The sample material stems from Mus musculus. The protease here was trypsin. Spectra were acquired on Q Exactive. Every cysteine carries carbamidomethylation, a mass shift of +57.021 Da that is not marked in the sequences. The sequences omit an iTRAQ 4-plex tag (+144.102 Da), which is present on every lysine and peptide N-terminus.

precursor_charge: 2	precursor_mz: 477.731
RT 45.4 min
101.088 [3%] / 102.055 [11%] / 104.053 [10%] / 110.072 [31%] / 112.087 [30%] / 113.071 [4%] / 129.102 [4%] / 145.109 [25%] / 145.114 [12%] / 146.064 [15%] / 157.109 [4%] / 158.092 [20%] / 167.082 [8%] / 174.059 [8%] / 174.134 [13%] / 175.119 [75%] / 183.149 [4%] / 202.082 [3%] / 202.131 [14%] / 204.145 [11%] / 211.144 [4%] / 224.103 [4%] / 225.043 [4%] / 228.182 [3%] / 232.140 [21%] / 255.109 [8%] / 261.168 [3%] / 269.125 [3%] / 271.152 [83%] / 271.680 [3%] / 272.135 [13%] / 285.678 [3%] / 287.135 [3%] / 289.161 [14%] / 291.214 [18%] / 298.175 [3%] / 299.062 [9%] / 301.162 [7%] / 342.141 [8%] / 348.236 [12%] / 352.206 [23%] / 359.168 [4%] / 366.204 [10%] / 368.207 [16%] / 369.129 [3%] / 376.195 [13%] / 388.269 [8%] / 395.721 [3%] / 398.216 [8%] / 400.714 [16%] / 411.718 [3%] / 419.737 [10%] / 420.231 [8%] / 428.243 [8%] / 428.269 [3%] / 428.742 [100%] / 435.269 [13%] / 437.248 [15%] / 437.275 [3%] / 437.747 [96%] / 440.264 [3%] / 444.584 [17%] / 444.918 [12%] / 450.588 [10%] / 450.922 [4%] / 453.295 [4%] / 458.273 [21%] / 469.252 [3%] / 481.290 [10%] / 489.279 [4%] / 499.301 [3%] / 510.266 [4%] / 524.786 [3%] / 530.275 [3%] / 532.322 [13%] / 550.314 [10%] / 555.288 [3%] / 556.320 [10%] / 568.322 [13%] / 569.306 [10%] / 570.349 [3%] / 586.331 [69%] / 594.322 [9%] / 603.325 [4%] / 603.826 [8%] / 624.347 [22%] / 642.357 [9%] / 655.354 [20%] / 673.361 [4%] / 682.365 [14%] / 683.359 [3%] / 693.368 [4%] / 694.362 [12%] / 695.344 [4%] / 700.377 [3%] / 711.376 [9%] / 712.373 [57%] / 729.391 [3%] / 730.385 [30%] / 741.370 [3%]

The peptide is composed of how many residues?
7 residues in total.

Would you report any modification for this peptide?
The answer is yes: phosphorylation on S2.

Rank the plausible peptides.
* GS(ph)PLSNR (99%)

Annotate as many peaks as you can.
175.119 [y1], 289.161 [y2], 376.195 [y3], 489.279 [y4], 586.331 [y5], 202.131 [b1], 369.129 [b2], 157.109 [y1-H2O], 158.092 [y1-NH3], 272.135 [y2-NH3], 359.168 [y3-NH3], 569.306 [y5-NH3], 655.354 [y6-H3PO4], 271.152 [b2-H3PO4], 368.207 [b3-H3PO4], 481.290 [b4-H3PO4], 568.322 [b5-H3PO4], 682.365 [b6-H3PO4], 174.134 [a1], 428.742 [p-H3PO4^2], 298.175 [internal-PLS], 112.087 [Imm-R-NH3], 145.109 [tag ion]